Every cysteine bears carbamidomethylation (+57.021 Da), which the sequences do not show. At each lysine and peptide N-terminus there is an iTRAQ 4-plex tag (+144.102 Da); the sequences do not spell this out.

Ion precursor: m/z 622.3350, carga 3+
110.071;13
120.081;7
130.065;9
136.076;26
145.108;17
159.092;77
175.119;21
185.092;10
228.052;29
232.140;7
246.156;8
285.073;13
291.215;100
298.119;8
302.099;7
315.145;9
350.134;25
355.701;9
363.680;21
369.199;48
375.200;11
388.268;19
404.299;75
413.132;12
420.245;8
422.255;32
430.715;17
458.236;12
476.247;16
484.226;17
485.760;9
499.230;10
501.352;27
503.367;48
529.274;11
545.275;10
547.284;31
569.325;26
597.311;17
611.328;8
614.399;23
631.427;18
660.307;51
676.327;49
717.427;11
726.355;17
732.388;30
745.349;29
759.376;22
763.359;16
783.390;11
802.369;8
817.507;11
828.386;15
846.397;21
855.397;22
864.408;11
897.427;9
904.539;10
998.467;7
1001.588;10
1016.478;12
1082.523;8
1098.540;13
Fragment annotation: y1 +K 291.215, y2 +L 404.299, y3 +V 503.367, y4 +Q 631.427, y5 +W 817.507, y6 +S 904.539, y7 +P 1001.588, b1 +T 246.156, b2 +E 375.200, b3 +T 476.247, b4 +A 547.284, b5 +E 676.327, b6 +S 763.359, b7 +T 864.408, y4-NH3 614.399, b3-H2O 458.236, b4-H2O 529.274, b6-H2O 745.349, b7-H2O 846.397, PS internal 185.092, WQ internal 315.145, PSWQ internal 499.230, Imm-W 159.092, tag ion 145.108
Shortlist: {"TETAESTPSWQVLK": "99%"}
PTMs: only the fixed ones
Chemical formula: C77[13C]6H133N19[15N]2O27
Precursor error: +0.5 ppm
Intensity explained: 48%
Backbone bonds with an ion: 13 of 13
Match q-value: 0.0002
Source protein: Adenosine 3'-phospho 5'-phosphosulfate transporter 1 (Slc35b2, Q91ZN5)
Position in protein: 98-111
Residues the ladder does not order: none

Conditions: Origin (species): Mus musculus. Recorded for this sample: material: sperm; itraq mix: Cmtm4 knockout and wild type. Digestion protease: trypsin. Mass spectrometer: Q Exactive.